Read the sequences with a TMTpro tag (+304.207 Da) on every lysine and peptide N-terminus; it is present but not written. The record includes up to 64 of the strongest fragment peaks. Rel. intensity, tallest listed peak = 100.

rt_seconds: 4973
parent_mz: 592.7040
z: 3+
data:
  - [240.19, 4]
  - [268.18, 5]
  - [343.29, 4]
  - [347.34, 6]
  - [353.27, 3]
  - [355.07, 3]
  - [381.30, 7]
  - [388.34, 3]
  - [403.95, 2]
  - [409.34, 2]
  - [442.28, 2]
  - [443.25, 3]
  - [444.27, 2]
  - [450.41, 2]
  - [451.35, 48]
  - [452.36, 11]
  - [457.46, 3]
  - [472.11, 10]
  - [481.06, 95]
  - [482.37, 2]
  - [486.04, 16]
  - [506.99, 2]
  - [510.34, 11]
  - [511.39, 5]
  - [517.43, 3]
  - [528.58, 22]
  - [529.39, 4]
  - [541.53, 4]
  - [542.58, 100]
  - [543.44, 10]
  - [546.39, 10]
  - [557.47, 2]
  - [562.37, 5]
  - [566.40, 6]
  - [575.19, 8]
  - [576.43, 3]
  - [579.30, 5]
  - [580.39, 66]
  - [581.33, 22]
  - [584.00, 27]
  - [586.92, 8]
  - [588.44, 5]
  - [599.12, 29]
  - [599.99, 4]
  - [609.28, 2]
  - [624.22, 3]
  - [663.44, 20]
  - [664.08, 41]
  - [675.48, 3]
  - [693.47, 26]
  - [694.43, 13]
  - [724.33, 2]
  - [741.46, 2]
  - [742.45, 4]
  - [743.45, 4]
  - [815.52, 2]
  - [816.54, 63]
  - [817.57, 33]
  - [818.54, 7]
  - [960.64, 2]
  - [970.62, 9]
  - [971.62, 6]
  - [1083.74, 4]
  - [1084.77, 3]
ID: IVAPMPGILEK
How sure: secure
Mods: only the fixed ones
Chemical formula: C70[13C]14H144N14[15N]4O20S
Monoisotopic mass: 1775.0876 Da
Explained intensity: 72%
Backbone bonds with an ion: 9 of 10
Order not fixed by the main ion series: I1-V2
Annotated peaks: 347.34 (y3++) | 451.35 (y1) | 452.36 (y1 M+1) | 457.46 (b6++) | 481.06 (y6++) | 486.04 (b7++) | 517.43 (b2) | 542.58 (b8++) | 546.39 (y7++) | 562.37 (y2-H2O) | 580.39 (y2) | 581.33 (y2 M+1) | 586.92 (precursor-H2O+++) | 588.44 (b3) | 599.12 (b9++) | 663.44 (b10++) | 675.48 (y3-H2O) | 693.47 (y3) | 694.43 (y3 M+1) | 816.54 (b5) | 817.57 (b5 M+1) | 960.64 (y6) | 970.62 (b7) | 971.62 (b7 M+1) | 1083.74 (b8) | 1084.77 (b8 M+1)

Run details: The sample was taken from Drosophila melanogaster. Experimental condition: material: larval brain; extract: streptavidin pull-down of biotinylated proteins. Protease: trypsin. The instrument in this experiment was Orbitrap Fusion Lumos; ions were fragmented by CID. Fragment tolerance: 0.5 m/z.